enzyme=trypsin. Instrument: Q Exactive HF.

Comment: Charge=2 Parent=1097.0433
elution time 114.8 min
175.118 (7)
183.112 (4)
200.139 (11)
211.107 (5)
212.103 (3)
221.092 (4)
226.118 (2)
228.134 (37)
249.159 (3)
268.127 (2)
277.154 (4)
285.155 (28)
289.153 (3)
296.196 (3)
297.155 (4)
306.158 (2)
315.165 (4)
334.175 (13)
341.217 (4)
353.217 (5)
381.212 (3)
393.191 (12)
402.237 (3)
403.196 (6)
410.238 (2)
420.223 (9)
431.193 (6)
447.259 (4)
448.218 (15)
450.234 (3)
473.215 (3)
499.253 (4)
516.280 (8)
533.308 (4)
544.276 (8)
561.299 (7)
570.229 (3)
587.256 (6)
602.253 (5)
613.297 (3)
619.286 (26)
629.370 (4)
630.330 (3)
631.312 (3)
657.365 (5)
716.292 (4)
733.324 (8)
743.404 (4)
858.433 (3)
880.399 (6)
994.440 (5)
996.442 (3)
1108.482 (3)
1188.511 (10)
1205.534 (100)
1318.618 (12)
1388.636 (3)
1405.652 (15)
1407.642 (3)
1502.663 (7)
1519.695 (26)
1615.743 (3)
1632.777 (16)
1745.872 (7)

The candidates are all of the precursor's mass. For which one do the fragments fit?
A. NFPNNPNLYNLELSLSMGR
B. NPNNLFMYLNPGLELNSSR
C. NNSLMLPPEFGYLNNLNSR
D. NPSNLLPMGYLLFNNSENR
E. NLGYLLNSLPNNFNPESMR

E fits best. The number of matched b and y ions is 3 for A, 4 for B, 1 for C, 5 for D and 18 for E.

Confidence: 0.99
Fragment assignments: 175.12 = y1 +R | 306.16 = y2 +M | 393.19 = y3 +S | 619.29 = y5 +PE | 733.32 = y6 +N | 880.40 = y7 +F | 994.44 = y8 +N | 1108.48 = y9 +N | 1205.53 = y10 +P | 1318.62 = y11 +L | 1405.65 = y12 +S | 1519.70 = y13 +N | 1632.78 = y14 +L | 1745.87 = y15 +L | 228.13 = b2 +NL | 285.16 = b3 +G | 448.22 = b4 +Y | 561.30 = b5 +L | 602.25 = y5-NH3 | 1188.51 = y10-NH3 | 1388.64 = y12-NH3 | 1502.66 = y13-NH3 | 1615.74 = y14-NH3 | 211.11 = b2-NH3 | 268.13 = b3-NH3 | 431.19 = b4-NH3 | 544.28 = b5-NH3 | 657.37 = b6-NH3 | 858.43 = b8-NH3 | 200.14 = a2 | 420.22 = a4 | 533.31 = a5 | 212.10 = int PN | 221.09 = int GY | 249.16 = int YL-CO | 277.15 = int YL | 297.16 = int LNS-H2O | 315.17 = int LNS | 334.18 = int LGY | 341.22 = int LLN | 447.26 = int LGYL | 473.22 = int PNNF | 587.26 = int PNNFN